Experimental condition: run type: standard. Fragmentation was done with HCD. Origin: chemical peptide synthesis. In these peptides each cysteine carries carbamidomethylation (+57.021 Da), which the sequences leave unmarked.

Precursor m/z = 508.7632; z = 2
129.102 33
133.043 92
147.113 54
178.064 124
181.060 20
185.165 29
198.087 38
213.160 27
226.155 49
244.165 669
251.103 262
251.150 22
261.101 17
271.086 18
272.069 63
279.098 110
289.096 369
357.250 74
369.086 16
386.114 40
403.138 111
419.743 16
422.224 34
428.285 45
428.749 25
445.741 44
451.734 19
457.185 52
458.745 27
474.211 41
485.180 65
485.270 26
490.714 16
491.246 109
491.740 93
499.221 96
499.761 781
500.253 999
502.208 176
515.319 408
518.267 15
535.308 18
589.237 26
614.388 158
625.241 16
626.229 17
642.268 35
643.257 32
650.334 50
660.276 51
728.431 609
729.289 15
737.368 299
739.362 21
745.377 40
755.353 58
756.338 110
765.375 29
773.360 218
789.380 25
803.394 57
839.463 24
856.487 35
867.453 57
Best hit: CQNVSALPK
Confidence: firm, 99%
PTMs: only the fixed ones
Elemental formula: C42H73N13O14S
Share of listed intensity explained: 75%
Bond coverage: 8 of 8
Measured neutral mass: 1015.512 Da
Assignments: 500.253 precursor-NH3^2+ | 499.761 precursor-H2O^2+ | 244.165 y(2) | 728.431 y(7) | 515.319 y(5) | 289.096 b(2) | 773.360 b(7) | 502.208 b(4) | 614.388 y(6) | 403.138 b(3) | 756.338 b(7)-NH3 | 133.043 a(1) | 357.250 y(3) | 485.180 b(4)-NH3 | 272.069 b(2)-NH3 | 755.353 b(7)-H2O | 147.113 y(1) | 660.276 b(6) | 226.155 y(2)-H2O | 428.285 y(4) | 474.211 a(4) | 386.114 b(3)-NH3 | 856.487 y(8) | 642.268 b(6)-H2O | 129.102 y(1)-H2O | 589.237 b(5) | 428.749 y(8)^2+ | 839.463 y(8)-NH3 | 271.086 b(2)-H2O | 261.101 a(2) | 419.743 y(8)-H2O^2+